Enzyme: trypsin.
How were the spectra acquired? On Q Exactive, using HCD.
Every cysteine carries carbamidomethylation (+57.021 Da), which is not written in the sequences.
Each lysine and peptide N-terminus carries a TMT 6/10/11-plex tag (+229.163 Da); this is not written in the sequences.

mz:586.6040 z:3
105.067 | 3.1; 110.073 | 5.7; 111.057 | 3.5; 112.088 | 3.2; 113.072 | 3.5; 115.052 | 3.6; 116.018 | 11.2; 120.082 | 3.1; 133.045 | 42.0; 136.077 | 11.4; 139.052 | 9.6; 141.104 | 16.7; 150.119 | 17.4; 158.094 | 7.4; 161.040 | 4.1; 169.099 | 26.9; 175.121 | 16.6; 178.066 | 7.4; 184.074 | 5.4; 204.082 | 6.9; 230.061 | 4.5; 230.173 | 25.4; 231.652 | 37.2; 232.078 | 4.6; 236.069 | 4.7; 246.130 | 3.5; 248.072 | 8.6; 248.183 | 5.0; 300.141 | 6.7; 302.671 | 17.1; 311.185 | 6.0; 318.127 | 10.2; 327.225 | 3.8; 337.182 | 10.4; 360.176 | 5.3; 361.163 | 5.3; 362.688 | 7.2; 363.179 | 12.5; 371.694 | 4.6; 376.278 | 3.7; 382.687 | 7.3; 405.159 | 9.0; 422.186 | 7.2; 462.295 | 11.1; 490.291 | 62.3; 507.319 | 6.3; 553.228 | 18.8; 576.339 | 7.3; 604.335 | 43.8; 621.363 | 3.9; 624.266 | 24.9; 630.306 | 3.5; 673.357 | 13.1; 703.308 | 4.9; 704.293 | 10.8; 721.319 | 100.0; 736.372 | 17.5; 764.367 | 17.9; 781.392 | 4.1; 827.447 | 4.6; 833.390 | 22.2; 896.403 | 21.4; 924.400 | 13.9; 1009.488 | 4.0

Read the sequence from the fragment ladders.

Precursor (3+) at m/z 586.6040: neutral mass 1756.790 Da.

The y-ion series, read from the C-terminus, with a start of 19.018 (water plus a proton):
y1 175.121: +156.103 = R
y3 422.186: +247.065 = perhaps C(+57.02) + S (order unknown)
y4 553.228: +131.042 = M
y5 624.266: +71.038 = A
y6 721.319: +97.053 = P
MH+ minus the last y ion: 1036.48 = an unread stretch

b series | from N-terminus | start H+ (1.007):
b1 327.225: +326.218 = P with the terminal +229.16
b2 490.291: +163.066 = Y
b3 604.335: +114.044 = N
b4 764.367: +160.032 = C(+57.02)
b5 924.400: +160.033 = C(+57.02)

Given the precursor mass, the b ion at 924.400 and the y ion at 721.319 break bonds that are 113.09 apart: L/I

What the steps support is PYNCCLPAM(247.065 Da)R; they leave the rest open. Read L as L or I.

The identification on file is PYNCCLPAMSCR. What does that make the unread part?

SC[Carbamidomethyl] accounts for the 247.065 gap (calc. 247.063).
Whole peptide: calculated 1756.772 Da, measured 1756.790.

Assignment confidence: high, 99%
Interpreted peaks: Imm-R-NH3 112.088, Imm-C(cam) 133.045, Imm-Y 136.077, int PA-CO 141.104, y1-NH3 158.094, int PA 169.099, y1 175.121, int SC-H2O 230.061, tag ion 230.173, int SC 248.072, int PAM 300.141, y2-NH3 318.127, b1 327.225, y6²⁺ 361.163, y3-NH3 405.159, y3 422.186, a2 462.295, b2 490.291, y4 553.228, a3 576.339, b3 604.335, y5 624.266, y6-H2O 703.308, y6-NH3 704.293, y6 721.319, a4 736.372, b4 764.367, a5 896.403, b5 924.400